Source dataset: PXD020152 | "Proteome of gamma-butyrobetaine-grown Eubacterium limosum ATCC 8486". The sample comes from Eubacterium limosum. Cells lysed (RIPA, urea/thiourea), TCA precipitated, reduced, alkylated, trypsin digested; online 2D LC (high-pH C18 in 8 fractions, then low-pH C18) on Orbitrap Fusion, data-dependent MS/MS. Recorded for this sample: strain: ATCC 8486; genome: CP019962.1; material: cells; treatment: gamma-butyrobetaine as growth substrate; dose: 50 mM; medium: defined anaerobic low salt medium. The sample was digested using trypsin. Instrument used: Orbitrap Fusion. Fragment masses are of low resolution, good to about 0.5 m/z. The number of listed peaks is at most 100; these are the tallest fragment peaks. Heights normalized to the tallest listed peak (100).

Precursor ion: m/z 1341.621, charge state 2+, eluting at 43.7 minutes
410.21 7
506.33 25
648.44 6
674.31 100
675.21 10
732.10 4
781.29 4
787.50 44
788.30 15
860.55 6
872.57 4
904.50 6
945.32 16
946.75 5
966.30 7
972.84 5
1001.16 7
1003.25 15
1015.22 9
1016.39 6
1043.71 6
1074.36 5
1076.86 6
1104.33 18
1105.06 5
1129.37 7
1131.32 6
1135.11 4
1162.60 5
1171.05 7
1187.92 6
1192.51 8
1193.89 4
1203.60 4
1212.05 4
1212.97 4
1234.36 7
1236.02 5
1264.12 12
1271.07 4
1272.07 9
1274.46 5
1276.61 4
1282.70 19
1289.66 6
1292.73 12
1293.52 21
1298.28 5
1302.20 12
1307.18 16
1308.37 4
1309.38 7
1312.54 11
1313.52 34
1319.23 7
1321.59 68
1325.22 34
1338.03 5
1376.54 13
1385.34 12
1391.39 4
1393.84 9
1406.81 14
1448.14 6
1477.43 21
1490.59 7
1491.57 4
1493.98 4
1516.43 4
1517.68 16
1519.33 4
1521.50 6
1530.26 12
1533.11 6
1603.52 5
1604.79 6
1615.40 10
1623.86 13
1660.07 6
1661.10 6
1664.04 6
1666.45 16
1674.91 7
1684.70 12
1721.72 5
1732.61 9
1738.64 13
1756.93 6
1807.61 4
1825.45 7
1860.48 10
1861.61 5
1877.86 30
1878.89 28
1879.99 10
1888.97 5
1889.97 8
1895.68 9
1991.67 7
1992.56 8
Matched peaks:
506.33	y5
674.31	y7
787.50	y8
788.30	y8 isotope
945.32	y10
1192.51	b10
1274.46	y13
1276.61	b11-NH3
1293.52	b11
1490.59	y15
1491.57	y15 isotope
1666.45	b14
1732.61	y17
1807.61	b16-NH3
1877.86	b17-H2O
1878.89	b17-H2O isotope
1895.68	b17
Plausible peptides:
#1 NFLAVFEEELTDEEASALPAPTSDS - 90%
PTMs: none
Elemental formula: C117H176N26O46
Calculated mass: 2681.2232 Da
Share of listed intensity explained: 32%
Bond coverage: 9 of 24
Protein match: Phage tail protein (B2M23_05375, A0AAC9W2D3)
Position in protein: 169-193
Taxon: Eubacterium limosum
Order taken from the database: N1-E8, E9-L10, S16-A17, P19-A20, P21-S25